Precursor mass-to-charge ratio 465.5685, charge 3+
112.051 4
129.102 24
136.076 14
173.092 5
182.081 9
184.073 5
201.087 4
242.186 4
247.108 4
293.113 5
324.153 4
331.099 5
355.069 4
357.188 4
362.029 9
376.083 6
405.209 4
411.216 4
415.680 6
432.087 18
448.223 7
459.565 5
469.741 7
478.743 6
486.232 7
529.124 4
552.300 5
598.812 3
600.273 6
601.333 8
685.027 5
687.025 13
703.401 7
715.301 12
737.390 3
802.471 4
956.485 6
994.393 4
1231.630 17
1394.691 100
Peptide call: REAENDKLKEY 99%
PTMs: none; Error: -0.1 ppm; Backbone bonds with an ion: 7 of 10; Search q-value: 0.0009; From protein: Protein BCAP (ODF2L, Q9ULJ1); Protein's organism: Homo sapiens
Fragment assignments:
112.051 4 none
129.102 24 none
136.076 14 immonium Y
173.092 5 none
182.081 9 y1
184.073 5 none
201.087 4 none
242.186 4 none
247.108 4 none
293.113 5 y2-H2O
324.153 4 none
331.099 5 none
355.069 4 none
357.188 4 b3
362.029 9 none
376.083 6 none
405.209 4 none
411.216 4 none
415.680 6 none
432.087 18 none
448.223 7 none
459.565 5 parent-H2O^3
469.741 7 b8-H2O^2
478.743 6 b8^2
486.232 7 b4
529.124 4 none
552.300 5 y4
598.812 3 none
600.273 6 b5
601.333 8 none
685.027 5 none
687.025 13 none
703.401 7 none
715.301 12 b6
737.390 3 none
802.471 4 none
956.485 6 b8
994.393 4 none
1231.630 17 none
1394.691 100 parent

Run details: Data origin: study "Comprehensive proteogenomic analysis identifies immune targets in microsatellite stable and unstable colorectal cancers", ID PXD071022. The analysed material came from Homo sapiens. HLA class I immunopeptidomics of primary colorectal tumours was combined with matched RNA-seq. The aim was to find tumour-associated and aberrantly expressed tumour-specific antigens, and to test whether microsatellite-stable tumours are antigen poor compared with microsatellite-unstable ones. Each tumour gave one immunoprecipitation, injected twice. Sample conditions: material: primary tumor tissue (sigmoid colon); clinical group: colon adenocarcinoma; extract: HLA class I peptides (W6/32 immunoprecipitation). Which protease was used? None; the peptides were measured undigested. Acquisition instrument: Orbitrap Ascend.